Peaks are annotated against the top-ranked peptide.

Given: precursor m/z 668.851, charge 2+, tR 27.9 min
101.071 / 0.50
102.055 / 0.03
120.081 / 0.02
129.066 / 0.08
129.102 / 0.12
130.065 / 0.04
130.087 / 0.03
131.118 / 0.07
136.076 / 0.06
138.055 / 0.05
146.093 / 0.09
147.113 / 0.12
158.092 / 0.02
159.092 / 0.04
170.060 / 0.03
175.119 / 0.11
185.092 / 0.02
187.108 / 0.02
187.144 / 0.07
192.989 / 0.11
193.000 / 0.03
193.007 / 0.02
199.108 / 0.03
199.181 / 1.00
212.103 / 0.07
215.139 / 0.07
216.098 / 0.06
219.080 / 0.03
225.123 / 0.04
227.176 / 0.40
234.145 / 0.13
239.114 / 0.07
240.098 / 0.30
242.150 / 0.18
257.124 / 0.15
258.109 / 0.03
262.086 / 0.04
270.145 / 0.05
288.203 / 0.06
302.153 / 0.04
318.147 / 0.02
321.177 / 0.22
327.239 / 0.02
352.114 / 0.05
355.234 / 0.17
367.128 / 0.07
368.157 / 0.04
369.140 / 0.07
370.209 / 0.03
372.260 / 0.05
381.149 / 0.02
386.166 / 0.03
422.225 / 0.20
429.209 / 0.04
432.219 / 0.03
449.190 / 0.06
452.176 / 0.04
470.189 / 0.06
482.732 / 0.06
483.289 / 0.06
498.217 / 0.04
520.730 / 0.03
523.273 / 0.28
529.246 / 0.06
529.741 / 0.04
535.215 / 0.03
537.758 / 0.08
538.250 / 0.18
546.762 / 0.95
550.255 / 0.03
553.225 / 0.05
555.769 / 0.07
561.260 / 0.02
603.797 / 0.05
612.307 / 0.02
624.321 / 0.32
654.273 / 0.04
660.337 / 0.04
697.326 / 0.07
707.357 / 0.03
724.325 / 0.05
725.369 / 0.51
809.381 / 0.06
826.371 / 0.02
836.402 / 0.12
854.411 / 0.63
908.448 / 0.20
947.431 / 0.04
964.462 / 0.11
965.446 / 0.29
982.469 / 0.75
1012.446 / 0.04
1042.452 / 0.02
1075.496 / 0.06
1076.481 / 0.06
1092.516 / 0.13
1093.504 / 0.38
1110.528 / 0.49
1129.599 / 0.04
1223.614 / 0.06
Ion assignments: 147.113 = y1 +K, 234.145 = y2 +S, 321.177 = y3 +S, 422.225 = y4 +T, 523.273 = y5 +T, 624.321 = y6 +T, 725.369 = y7 +T, 854.411 = y8 +Q[+0.9840], 982.469 = y9 +Q, 1110.528 = y10 +Q, 555.769 = y10++, 1223.614 = y11 +L, 612.307 = y11++, 227.176 = b2 +LL, 355.234 = b3 +Q, 483.289 = b4 +Q, 129.102 = y1-H2O, 130.087 = y1-NH3, 707.357 = y7-H2O, 836.402 = y8-H2O, 964.462 = y9-H2O, 965.446 = y9-NH3, 482.732 = y9-H2O++, 1092.516 = y10-H2O, 1093.504 = y10-NH3, 546.762 = y10-H2O++, 603.797 = y11-NH3++, 199.181 = a2, 327.239 = a3, 660.337 = p-NH3++, 242.150 = LQ internal, 257.124 = QQ internal, 258.109 = QQ[+0.9840] internal, 370.209 = LQQ internal, 386.166 = QQQ[+0.9840] internal, 101.071 = Q immonium
Leading candidate: LLQQQ[+0.9840]TTTTSSK
Reliability: 99%
PTMs: deamidation on Q5
Formula: C55H97N15O23
Calculated mass: 1335.6882 Da
Backbone bonds with an ion: 11 of 11
Protein: Keratin, type II cytoskeletal 4 (KRT4, P19013)
Position in protein: 171-182
Taxon: Homo sapiens
Precursor neutral mass: 1335.687 Da
Order not fixed by the main ion series: none

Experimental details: The biological material was derived from Homo sapiens. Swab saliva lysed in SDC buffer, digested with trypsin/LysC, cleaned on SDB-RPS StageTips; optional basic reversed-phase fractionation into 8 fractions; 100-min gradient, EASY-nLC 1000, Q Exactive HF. The sample: material: saliva; clinical group: healthy; fraction: 4. Tandem mass spectra were obtained by HCD.